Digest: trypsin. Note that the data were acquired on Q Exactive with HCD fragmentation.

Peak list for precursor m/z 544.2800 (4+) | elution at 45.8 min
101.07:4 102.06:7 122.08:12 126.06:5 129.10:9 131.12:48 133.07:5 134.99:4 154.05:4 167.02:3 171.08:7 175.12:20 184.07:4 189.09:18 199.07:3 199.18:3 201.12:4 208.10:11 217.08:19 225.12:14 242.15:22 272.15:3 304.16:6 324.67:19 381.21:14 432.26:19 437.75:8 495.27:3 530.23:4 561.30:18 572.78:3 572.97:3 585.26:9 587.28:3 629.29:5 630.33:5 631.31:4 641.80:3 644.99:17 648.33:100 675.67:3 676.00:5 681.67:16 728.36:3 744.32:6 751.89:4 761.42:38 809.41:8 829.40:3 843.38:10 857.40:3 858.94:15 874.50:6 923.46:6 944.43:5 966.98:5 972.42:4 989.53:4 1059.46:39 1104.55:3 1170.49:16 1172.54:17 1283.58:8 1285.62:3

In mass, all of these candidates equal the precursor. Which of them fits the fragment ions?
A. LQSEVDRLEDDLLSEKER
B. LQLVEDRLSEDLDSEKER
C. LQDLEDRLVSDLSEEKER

Candidate A. Matching the b and y ions to the spectrum gives 21 for A, 9 for B and 7 for C.

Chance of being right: 99%
Explained peaks:
175.12 y1
304.16 y2
432.26 y3
561.30 y4
648.33 y5
324.67 y5²⁺
761.42 y6
381.21 y6²⁺
874.50 y7
437.75 y7²⁺
989.53 y8
495.27 y8²⁺
1104.55 y9
751.89 y12²⁺
809.41 y13²⁺
858.94 y14²⁺
572.97 y14³⁺
923.46 y15²⁺
966.98 y16²⁺
644.99 y16³⁺
242.15 b2
272.15 y4-H2O²⁺
630.33 y5-H2O
631.31 y5-NH3
225.12 b2-NH3
1283.58 b11-NH3
641.80 b11-H2O²⁺
189.09 internal SE-CO
199.07 internal SE-H2O
201.12 internal LS
217.08 internal SE
101.07 immonium Q
102.06 immonium E